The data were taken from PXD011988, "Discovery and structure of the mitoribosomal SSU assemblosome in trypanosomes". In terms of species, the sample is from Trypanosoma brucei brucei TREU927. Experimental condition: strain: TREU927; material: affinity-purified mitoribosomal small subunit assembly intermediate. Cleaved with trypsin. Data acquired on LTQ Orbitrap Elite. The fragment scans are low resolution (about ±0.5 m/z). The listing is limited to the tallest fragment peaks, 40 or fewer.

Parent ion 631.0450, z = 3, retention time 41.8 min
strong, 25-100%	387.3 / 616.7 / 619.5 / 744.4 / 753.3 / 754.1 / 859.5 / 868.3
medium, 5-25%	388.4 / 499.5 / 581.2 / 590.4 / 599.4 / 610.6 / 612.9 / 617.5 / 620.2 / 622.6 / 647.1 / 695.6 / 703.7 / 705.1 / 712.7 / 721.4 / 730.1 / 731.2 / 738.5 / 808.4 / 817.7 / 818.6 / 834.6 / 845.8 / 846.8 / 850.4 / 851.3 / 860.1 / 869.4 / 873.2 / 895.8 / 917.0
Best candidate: RTPLNLLSIQRPDVLR, 99%
Modifications: none; Calculated monoisotopic mass: 1890.1163 Da; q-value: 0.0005; From protein: Treble clef zinc finger domain-containing protein (Tb07.10C21.240, Q582I9); Organism: Trypanosoma brucei; Precursor neutral mass: 1890.113 Da; Residues the ladder does not order: P3-L4, N5-S8, I9-R11, P12-D13, V14-L15
Peak identities: y3 at 387.3, y5 at 599.4, y12++ at 712.7, y14++ at 817.7, y15++ at 868.3, b8 at 895.8, b13++ at 753.3, b15++ at 859.5, y6-NH3 at 738.5, b12++ or b6 at 695.6, y3 iso1 at 388.4